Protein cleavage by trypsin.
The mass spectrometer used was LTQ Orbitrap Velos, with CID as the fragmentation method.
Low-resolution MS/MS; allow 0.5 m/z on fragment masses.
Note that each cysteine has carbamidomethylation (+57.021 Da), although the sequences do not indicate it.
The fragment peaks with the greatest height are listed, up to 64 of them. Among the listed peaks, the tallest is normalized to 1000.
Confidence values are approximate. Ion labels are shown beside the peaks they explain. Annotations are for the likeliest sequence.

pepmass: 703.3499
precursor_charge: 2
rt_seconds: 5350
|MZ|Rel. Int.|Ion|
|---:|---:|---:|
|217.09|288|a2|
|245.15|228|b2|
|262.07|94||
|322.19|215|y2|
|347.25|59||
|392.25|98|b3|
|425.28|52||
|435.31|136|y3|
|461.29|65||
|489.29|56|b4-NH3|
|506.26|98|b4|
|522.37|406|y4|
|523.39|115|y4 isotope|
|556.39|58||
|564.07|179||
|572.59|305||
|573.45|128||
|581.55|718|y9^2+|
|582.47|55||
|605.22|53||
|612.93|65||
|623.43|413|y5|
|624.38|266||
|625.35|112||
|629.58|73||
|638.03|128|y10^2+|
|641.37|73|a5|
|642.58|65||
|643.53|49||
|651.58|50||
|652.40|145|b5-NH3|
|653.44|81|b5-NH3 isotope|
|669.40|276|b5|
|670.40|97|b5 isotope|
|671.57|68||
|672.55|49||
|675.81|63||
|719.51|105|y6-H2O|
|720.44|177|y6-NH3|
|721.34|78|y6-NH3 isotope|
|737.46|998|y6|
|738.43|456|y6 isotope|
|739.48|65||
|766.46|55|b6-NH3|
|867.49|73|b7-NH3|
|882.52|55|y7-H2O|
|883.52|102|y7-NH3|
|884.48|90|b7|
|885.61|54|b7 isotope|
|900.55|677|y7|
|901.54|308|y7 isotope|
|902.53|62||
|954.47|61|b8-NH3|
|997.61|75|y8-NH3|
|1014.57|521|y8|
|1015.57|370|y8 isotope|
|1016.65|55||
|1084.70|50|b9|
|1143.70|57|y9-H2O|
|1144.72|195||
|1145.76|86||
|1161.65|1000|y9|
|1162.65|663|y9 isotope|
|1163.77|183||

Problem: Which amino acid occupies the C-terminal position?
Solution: Arginine, written R.

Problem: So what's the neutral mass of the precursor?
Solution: With 1.00728 as the proton mass, (m/z − 1.00728) × 2 = 1404.685 Da.

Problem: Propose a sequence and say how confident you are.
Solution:
  MIFNYNTSLFR, 0.99

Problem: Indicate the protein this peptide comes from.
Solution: Alkaline amylopullulanas (mhp605, Q5ZZV2, Mesomycoplasma hyopneumoniae), residues 1 to 11.

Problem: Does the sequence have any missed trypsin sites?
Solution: None present.

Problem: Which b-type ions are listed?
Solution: b2, b3, b4, b5, b7 and b9.

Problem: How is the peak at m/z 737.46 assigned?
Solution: It is y6 at m/z 737.46: the last 6 residues (NTSLFR), charge 1+.